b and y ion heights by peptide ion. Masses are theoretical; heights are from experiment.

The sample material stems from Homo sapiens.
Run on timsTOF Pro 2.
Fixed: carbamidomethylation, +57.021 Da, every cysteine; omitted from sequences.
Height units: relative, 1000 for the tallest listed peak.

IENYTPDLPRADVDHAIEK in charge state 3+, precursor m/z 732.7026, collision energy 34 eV
243.134:386(b2)  276.155:356(y2)  357.177:394(b3)  460.277:333(y4)  520.240:189(b4)  597.336:273(y5)
621.288:583(b5)  625.828:250(y11++)  682.370:99(y12++)  712.362:455(y6)  788.410:1000(y14++)  838.934:651(y15++)
904.434:83(b16++)  920.465:447(y16++)  926.458:167(y8)  946.452:76(b8)  960.976:235(b17++)  977.487:773(y17++)
1025.497:174(b18++)  1042.008:76(y18++)  1043.504:76(b9)

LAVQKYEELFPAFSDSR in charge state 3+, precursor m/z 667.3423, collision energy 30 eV
262.151:957(y2)  284.197:237(b3)  306.143:624(y5++)  377.178:484(y3)  390.188:709(y7++)  412.255:505(b4)
416.732:968(b7++)  463.722:280(y8++)  464.210:839(y4)  537.795:979(b9++)  611.278:1000(y5)  611.329:398(b10++)
659.856:495(b11++)  682.315:495(y6)  779.368:731(y7)  812.424:108(b14++)  832.456:516(b7)  908.449:538(y15++)
926.437:484(y8)  961.499:355(b8)  1074.583:527(b9)  1221.651:893(b10)  1389.741:108(b12)

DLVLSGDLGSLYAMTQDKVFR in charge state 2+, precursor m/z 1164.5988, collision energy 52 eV
328.187:1000(b3)  549.351:516(y4)  813.435:234(b8)  893.484:484(y7)  1024.524:594(y8)  1095.562:188(y9)
1258.625:719(y10)  1458.741:750(y12)  1515.762:312(y13)

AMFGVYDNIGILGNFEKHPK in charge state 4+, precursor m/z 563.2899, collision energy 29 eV
244.166:250(y2)  350.153:205(b3)  381.224:116(y3)  450.240:1000(y7++)  478.751:384(y8++)  506.243:232(b5)
509.319:116(y4)  535.293:794(y9++)  591.835:223(y10++)  620.346:411(y11++)  669.307:89(b6)  676.888:89(y12++)
733.909:616(y13++)  784.333:196(b7)  785.430:89(y6)  872.954:536(y15++)  898.376:98(b8)  899.473:312(y7)
950.999:473(y17++)  956.495:330(y8)  1069.579:196(y9)  1239.684:205(y11)

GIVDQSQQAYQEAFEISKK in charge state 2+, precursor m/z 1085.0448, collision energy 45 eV
275.208:753(y2)  362.240:1000(y3)  385.208:299(b4)  475.324:286(y4)  513.267:377(b5)  600.299:130(b6)
604.366:688(y5)  751.435:351(y6)  822.472:130(y7)  856.416:312(b8)  927.453:143(b9)  951.515:455(y8)
1079.573:299(y9)  1218.575:571(b11)  1242.636:312(y10)  1313.674:273(y11)  1569.791:636(y13)  1656.823:130(y14)

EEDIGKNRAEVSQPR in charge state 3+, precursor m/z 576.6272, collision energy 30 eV
374.119:114(b3)  487.262:234(y4)  528.781:378(y9++)  586.331:194(y5)  592.828:239(y10++)  621.339:1000(y11++)
677.881:289(y12++)  715.373:65(y6)  735.395:299(y13++)  786.410:249(y7)  799.916:244(y14++)